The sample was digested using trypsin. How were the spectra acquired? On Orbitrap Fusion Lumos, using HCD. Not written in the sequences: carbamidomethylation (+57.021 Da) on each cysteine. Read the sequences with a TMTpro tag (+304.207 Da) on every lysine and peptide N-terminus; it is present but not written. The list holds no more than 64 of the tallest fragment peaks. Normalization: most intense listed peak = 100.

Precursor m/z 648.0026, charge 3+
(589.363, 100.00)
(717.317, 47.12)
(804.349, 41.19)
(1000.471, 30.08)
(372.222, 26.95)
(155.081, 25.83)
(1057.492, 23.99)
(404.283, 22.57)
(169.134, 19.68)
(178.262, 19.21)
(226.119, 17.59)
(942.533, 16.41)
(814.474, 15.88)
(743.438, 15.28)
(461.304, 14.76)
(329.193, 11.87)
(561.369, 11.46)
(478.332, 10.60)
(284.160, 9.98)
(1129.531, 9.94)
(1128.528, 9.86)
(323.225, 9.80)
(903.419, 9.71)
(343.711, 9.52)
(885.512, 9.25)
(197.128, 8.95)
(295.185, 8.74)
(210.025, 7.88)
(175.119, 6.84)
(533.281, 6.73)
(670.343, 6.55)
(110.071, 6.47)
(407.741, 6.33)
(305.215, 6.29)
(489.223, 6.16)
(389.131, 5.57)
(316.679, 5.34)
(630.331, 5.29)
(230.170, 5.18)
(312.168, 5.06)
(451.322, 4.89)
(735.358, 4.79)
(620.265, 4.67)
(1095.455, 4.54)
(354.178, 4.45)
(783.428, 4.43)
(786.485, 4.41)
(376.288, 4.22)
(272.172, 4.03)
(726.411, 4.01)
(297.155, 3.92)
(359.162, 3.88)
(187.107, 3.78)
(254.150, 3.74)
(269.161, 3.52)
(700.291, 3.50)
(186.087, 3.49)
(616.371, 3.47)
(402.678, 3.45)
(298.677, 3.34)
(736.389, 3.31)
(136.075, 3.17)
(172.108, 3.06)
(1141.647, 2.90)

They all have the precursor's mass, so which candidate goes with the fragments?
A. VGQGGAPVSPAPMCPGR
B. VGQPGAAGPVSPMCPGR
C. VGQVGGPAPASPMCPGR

Candidate B.

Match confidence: 0.99
Peak identities: 589.363 = b3 | 717.317 = y6 | 804.349 = y7 | 1000.471 = y9 | 155.081 = internal PG | 1057.492 = y10 | 404.283 = b1 | 169.134 = internal PV-CO | 226.119 = internal QP | 942.533 = b8 | 814.474 = b6 | 743.438 = b5 | 461.304 = b2 | 329.193 = y3 | 561.369 = a3 | 284.160 = internal PVS | 1129.531 = y11 isotope | 1128.528 = y11 | 903.419 = y8 | 885.512 = b7 | 197.128 = internal PV | 175.119 = y1 | 305.215 = intact tag | 489.223 = y4 | 389.131 = internal PMC | 312.168 = y3-NH3 | 620.265 = y5 | 354.178 = internal QPGA | 376.288 = a1 | 726.411 = b5-NH3 | 297.155 = internal PGAA | 359.162 = y6++ | 187.107 = internal VS | 254.150 = internal GPV | 700.291 = y6-NH3 | 186.087 = internal GQ | 402.678 = y7++